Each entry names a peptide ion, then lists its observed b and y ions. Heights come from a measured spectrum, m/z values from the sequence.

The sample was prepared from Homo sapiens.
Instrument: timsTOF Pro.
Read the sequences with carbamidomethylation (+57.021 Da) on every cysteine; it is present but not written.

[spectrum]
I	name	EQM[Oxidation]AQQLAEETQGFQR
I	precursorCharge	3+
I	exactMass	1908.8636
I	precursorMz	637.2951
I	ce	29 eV
258.108: 58 (b2+)
303.178: 45 (y2+)
318.167: 42 (y5++)
368.690: 5 (y6++)
405.144: 92 (b3+)
450.246: 39 (y3+)
476.181: 13 (b4+)
507.267: 53 (y4+)
533.252: 55 (y9++)
604.240: 100 (b5+)
635.326: 14 (y5+)
732.298: 43 (b6+)
736.374: 53 (y6+)
845.382: 28 (b7+)
865.416: 94 (y7+)
916.419: 54 (b8+)
994.459: 69 (y8+)
1045.462: 20 (b9+)
1065.496: 51 (y9+)
1178.580: 46 (y10+)

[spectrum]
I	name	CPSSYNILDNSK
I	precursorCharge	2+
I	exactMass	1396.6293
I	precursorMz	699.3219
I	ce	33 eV
348.188: 100 (y3+)
463.215: 89 (y4+)
576.299: 65 (y5+)
595.218: 41 (b5+)
709.261: 26 (b6+)
822.345: 73 (b7+)
1050.456: 91 (b9+)

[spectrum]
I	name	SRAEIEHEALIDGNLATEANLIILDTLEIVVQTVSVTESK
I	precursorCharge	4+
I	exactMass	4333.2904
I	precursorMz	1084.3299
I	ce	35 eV
363.187: 100 (y3+)
464.235: 53 (y4+)
563.304: 81 (y5+)
650.336: 44 (y6+)
682.844: 56 (b12++)
749.404: 39 (y7+)
824.918: 79 (b15++)
850.452: 58 (y8+)
978.510: 27 (y9+)
1011.000: 61 (b19++)
1077.579: 35 (y10+)
1176.647: 26 (y11+)
1181.106: 75 (b22++)
1237.648: 40 (b23++)

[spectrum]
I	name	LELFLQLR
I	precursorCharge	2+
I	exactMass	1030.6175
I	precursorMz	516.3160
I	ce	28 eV
243.134: 70 (b2+)
416.262: 92 (y3+)
529.346: 46 (y4+)
676.414: 100 (y5+)
789.498: 30 (y6+)
918.541: 68 (y7+)

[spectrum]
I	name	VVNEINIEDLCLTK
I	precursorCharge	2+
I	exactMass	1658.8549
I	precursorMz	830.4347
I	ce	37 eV
199.144: 35 (b2+)
248.160: 47 (y2+)
313.187: 46 (b3+)
361.245: 45 (y3+)
442.230: 43 (b4+)
521.275: 27 (y4+)
555.314: 100 (b5+)
634.359: 23 (y5+)
669.357: 38 (b6+)
749.386: 50 (y6+)
782.441: 67 (b7+)
878.429: 57 (y7+)
991.513: 24 (y8+)
1026.510: 32 (b9+)
1105.556: 49 (y9+)
1139.594: 13 (b10+)
1218.640: 41 (y10+)
1347.682: 19 (y11+)
1461.725: 16 (y12+)

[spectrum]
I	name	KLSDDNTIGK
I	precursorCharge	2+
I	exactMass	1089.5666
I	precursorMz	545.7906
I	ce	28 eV
673.315: 63 (b6+)
762.363: 37 (y7+)
774.363: 40 (b7+)
849.395: 100 (y8+)
887.447: 35 (b8+)
962.479: 51 (y9+)

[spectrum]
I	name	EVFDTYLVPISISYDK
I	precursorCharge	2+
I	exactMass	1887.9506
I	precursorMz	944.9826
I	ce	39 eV
262.140: 100 (y2+)
376.187: 45 (b3+)
491.214: 88 (b4+)
512.235: 40 (y4+)
592.261: 95 (b5+)
625.319: 41 (y5+)
712.351: 40 (y6+)
755.325: 68 (b6+)
868.409: 88 (b7+)
922.488: 63 (y8+)
967.477: 24 (b8+)
1021.556: 31 (y9+)
1134.641: 49 (y10+)
1297.704: 24 (y11+)

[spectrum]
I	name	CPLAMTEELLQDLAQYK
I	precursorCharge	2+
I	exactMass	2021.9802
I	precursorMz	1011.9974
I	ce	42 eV
371.175: 70 (b3+)
442.212: 75 (b4+)
573.252: 100 (b5+)
622.356: 41 (y5+)
737.383: 48 (y6+)
865.441: 65 (y7+)
932.385: 28 (b8+)
978.525: 73 (y8+)
1045.469: 52 (b9+)
1091.609: 22 (y9+)
1349.695: 56 (y11+)